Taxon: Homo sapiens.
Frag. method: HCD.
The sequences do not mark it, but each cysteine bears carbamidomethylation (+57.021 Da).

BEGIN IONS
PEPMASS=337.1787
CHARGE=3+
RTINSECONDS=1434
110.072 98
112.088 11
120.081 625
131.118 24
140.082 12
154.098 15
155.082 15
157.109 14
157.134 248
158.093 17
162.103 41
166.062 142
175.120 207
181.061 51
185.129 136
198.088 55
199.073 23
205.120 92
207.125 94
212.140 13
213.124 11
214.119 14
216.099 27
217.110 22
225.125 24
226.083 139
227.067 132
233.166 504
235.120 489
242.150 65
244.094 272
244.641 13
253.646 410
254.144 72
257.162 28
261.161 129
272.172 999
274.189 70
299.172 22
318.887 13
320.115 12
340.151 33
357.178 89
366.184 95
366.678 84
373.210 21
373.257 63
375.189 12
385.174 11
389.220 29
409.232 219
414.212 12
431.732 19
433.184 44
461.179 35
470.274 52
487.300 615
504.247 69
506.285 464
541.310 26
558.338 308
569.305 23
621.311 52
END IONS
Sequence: FLQDPHPR
Est. probability: 0.99
Runners-up: -
Chemical formula: C46H68N14O12
Mass error: +0.2 ppm
Bonds covered: 7 of 7
Order not fixed by the main ion series: none
What each peak is: imm H at 110.07; imm R-NH3 at 112.09; imm F at 120.08; y1-H2O at 157.11; y1-NH3 at 158.09; y1 at 175.12; y3^2 at 205.12; PH-CO internal at 207.13; QD-CO internal at 216.10; a2 at 233.17; PH internal at 235.12; LQ internal at 242.15; QD internal at 244.09; y4^2 at 253.65; b2 at 261.16; y2 at 272.17; LQD internal at 357.18; y6-H2O^2 at 366.18; y6-NH3^2 at 366.68; y6^2 at 375.19; b3 at 389.22; y3 at 409.23; y7^2 at 431.73; b4 at 504.25; y4 at 506.29; y5 at 621.31